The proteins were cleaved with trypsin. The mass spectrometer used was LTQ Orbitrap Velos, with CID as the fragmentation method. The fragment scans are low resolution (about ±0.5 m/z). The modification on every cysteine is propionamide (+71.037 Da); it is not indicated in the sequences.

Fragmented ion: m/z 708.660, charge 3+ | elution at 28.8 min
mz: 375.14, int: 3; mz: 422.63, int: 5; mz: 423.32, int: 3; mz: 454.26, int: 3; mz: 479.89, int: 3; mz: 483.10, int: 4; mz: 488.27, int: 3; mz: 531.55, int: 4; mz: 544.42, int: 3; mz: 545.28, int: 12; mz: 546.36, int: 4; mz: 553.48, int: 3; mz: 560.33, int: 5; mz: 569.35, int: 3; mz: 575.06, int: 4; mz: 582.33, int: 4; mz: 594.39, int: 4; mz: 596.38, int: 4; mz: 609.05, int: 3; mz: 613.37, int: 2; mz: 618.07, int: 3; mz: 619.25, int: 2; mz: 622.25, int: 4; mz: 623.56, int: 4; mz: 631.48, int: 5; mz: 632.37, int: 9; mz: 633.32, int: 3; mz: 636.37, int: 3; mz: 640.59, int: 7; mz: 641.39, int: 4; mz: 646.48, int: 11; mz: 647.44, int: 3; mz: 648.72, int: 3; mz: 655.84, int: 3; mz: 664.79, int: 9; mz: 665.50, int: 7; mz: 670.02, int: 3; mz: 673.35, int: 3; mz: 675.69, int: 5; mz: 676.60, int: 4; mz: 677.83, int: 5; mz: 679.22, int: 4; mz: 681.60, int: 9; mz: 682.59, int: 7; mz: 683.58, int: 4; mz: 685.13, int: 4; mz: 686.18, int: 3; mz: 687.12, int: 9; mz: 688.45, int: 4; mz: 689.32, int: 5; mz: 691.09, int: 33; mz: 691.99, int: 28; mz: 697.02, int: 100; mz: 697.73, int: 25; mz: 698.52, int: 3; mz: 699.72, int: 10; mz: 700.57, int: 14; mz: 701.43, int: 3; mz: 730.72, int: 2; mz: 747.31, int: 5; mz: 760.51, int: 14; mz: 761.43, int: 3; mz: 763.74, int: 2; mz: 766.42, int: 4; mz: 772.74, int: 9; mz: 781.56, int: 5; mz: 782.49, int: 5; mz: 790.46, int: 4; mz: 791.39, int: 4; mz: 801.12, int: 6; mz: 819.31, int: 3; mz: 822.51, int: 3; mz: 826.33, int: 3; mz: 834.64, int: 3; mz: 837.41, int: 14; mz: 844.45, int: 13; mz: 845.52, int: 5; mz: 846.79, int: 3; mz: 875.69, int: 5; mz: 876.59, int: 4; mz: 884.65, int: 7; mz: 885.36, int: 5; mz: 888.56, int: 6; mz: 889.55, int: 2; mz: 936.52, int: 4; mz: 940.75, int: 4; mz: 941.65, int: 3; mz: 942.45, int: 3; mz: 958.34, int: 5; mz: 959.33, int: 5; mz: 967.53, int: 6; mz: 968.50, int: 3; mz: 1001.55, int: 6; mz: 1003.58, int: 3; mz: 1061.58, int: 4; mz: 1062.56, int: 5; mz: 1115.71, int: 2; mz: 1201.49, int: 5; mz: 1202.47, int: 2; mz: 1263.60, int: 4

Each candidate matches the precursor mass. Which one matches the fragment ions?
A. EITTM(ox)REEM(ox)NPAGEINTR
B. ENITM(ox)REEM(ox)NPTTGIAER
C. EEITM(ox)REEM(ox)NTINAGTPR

Answer: B, ENITM(ox)REEM(ox)NPTTGIAER. Count the b and y ions that match: 9 for A, 21 for B and 5 for C.

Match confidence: secure
Labelled peaks: 375.14 y3 +AER, 488.27 y4 +I, 545.28 y5 +G, 646.48 y6 +T, 747.31 y7 +T, 844.45 y8 +P, 760.51 y13^2, 546.36 y5+i, 647.44 y6+i, 845.52 y8+i